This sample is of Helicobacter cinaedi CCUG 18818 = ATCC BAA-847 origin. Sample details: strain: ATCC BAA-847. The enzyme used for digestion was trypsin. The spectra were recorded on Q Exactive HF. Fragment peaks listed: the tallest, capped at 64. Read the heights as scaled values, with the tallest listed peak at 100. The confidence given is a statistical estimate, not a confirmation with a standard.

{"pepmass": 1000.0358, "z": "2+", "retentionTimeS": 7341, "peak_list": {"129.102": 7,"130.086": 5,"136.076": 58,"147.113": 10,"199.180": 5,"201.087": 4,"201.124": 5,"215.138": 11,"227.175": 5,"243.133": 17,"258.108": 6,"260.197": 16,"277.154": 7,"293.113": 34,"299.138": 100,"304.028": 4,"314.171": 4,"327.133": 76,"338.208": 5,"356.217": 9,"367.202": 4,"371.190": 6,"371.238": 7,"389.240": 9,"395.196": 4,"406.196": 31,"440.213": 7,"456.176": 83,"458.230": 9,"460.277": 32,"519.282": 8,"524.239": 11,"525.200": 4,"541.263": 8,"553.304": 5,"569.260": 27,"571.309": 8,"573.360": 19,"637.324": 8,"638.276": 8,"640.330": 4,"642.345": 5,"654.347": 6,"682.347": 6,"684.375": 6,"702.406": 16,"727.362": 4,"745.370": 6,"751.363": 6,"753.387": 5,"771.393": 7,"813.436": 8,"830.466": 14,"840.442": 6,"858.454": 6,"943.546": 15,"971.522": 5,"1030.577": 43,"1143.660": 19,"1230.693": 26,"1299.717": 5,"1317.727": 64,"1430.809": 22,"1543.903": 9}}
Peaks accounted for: 147.113 (y1+), 260.197 (y2+), 389.240 (y3+), 460.277 (y4+), 573.360 (y5+), 702.406 (y6+), 830.466 (y7+), 943.546 (y8+), 1030.577 (y9+), 1143.660 (y10+), 1230.693 (y11+), 1317.727 (y12+), 1430.809 (y13+), 1543.903 (y14+), 327.133 (b2+), 456.176 (b3+), 569.260 (b4+), 682.347 (b5+), 129.102 (y1-H2O+), 130.086 (y1-NH3+), 813.436 (y7-NH3+), 1299.717 (y12-H2O+), 751.363 (b6-H2O+), 299.138 (a2+), 541.263 (a4+), 654.347 (a5+), 199.180 (internal LL-CO), 201.087 (internal AE), 201.124 (internal LS), 215.138 (internal EL-CO), 227.175 (internal LL), 243.133 (internal EL), 258.108 (internal QE), 293.113 (internal YE), 314.171 (internal EIA), 338.208 (internal ELL-H2O), 356.217 (internal ELL), 371.190 (internal LQE), 406.196 (internal YEL), 519.282 (internal YELL), 136.076 (imm Y)
Best match: YYELLSSLSLQEIAELK
Conf.: confident, 99%
Competing matches: none
Modified residues: none
Monoisotopic mass: 1998.0561 Da
Precursor mass error: +0.5 ppm
Matched intensity: 86%
From protein: Tyrosine--tRNA ligase (tyrS, A0AAI8MLB8)
Residues: 263-279
Organism: Helicobacter cinaedi
Neutral mass: 1998.057 Da
Order not shown by the fragments: none